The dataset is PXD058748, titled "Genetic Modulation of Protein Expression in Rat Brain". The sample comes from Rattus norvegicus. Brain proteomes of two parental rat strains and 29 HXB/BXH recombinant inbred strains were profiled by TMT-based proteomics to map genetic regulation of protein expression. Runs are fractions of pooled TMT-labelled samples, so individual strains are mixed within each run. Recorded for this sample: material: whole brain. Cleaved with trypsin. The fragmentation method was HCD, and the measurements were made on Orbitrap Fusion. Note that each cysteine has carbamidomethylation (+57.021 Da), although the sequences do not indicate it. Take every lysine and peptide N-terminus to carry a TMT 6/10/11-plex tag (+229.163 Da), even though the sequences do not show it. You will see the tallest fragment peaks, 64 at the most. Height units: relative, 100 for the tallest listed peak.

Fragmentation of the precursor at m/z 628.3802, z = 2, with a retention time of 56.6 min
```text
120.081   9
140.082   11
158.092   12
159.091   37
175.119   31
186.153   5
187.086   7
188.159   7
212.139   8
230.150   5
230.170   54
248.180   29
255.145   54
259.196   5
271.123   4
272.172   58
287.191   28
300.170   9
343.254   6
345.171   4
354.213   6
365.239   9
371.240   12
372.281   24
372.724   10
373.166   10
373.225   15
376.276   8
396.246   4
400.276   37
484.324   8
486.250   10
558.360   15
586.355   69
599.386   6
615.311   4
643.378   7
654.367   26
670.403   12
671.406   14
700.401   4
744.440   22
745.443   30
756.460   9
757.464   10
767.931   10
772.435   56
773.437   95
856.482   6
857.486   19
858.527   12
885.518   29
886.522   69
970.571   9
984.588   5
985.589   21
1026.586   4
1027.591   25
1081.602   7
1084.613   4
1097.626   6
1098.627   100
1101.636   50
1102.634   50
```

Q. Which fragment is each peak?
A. y1 (175.12), y2 (272.17), y3 (371.24), y4 (484.32), y5 (670.40), y6 (856.48), b1 (287.19), b2 (400.28), b3 (586.36), b4 (772.44), b5 (885.52), b6 (984.59), y1-NH3 (158.09), y2-NH3 (255.15), y3-NH3 (354.21), a1 (259.20), a2 (372.28), a3 (558.36), a4 (744.44), internal LWW (486.25), Imm-W (159.09), cleaved tag (230.17)

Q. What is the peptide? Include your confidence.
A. GLWWLVPR
Posterior probability: 99%
Next best: none